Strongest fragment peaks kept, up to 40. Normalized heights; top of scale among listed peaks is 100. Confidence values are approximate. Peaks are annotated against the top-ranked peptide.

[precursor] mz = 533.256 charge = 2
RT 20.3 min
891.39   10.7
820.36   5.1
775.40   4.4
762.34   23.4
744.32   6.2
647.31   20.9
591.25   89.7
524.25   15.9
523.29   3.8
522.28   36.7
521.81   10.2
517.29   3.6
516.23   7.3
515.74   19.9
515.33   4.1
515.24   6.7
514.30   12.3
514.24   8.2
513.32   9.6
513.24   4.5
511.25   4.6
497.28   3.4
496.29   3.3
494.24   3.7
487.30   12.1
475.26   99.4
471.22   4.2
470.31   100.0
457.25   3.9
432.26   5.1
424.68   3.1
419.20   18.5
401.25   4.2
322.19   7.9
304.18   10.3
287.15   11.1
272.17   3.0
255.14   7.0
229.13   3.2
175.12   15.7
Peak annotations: 475.26 -> y5 | 591.25 -> b5 | 762.34 -> y8 | 647.31 -> y7 | 419.20 -> b3 | 524.25 -> parent-H2O++ | 175.12 -> y1 | 287.15 -> b2-NH3 | 891.39 -> b9 | 304.18 -> b2 | 744.32 -> y8-H2O | 820.36 -> b8 | 457.25 -> y5-H2O | 229.13 -> y2-NH3
Ranked matches: {"FRDGN(+0.98)GTAAR": 0.99}
Molecular formula: C43H68N16O16
Calculated monoisotopic mass: 1064.4999 Da
Matched intensity: 53%
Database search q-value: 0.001
Observed mass: 1064.497 Da

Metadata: Conditions of this sample: organism: acid mine drainage microbial community; material: biofilm; time: time point 0; setting: laboratory bioreactor, 40 °C, aerobic. Digestion was done with trypsin. Recorded with CID fragmentation (instrument: LTQ Orbitrap Velos).